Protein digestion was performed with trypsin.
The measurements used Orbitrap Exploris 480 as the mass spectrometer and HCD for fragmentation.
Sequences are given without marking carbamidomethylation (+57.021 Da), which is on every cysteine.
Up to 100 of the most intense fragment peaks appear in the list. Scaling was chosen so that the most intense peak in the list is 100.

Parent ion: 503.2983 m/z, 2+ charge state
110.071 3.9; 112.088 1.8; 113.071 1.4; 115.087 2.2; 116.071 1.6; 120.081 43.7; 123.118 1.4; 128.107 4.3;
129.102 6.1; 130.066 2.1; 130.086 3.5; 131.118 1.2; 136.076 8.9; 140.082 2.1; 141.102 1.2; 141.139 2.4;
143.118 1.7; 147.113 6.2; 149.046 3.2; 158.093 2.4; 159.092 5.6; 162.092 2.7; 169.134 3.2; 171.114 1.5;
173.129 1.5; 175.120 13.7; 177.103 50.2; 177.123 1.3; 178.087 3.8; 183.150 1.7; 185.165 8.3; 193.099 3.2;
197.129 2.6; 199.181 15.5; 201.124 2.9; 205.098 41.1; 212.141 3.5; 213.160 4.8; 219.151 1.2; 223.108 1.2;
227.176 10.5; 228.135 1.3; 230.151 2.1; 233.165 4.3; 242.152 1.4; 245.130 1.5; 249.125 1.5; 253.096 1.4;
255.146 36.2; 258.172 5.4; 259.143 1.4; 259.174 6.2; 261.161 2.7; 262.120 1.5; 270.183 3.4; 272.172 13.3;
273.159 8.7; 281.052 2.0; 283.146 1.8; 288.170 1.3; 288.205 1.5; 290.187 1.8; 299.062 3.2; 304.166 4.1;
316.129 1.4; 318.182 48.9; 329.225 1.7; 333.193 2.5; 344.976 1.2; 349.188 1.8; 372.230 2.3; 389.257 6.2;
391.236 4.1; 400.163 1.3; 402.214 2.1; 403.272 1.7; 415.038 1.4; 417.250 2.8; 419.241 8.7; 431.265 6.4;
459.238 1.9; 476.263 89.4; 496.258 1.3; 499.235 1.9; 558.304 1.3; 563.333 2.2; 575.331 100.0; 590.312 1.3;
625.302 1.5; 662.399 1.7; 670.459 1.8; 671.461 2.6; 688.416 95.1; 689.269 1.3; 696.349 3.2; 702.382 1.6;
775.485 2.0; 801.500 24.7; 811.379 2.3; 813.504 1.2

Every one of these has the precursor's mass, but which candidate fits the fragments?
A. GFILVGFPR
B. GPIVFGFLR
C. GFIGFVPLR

Best fit: A
Counting the matched b and y ions gives 11 for A, 2 for B and 6 for C.

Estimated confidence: confident
Assigned peaks: 112.088 = immonium R-NH3, 120.081 = immonium F, 158.093 = y(1)-NH3, 175.120 = y(1), 177.103 = a(2), 185.165 = int(LV-CO), 199.181 = int(IL-CO), 205.098 = b(2), 213.160 = int(LV), 227.176 = int(IL), 233.165 = int(FI-CO), 245.130 = int(FP), 255.146 = y(2)-NH3, 261.161 = int(FI), 270.183 = int(LVG), 272.172 = y(2), 288.170 = y(5)^2, 290.187 = a(3), 304.166 = int(VGF), 318.182 = b(3), 402.214 = y(3)-NH3, 403.272 = a(4), 417.250 = int(LVGF), 419.241 = y(3), 431.265 = b(4), 459.238 = y(4)-NH3, 476.263 = y(4), 558.304 = y(5)-NH3, 575.331 = y(5), 688.416 = y(6), 801.500 = y(7)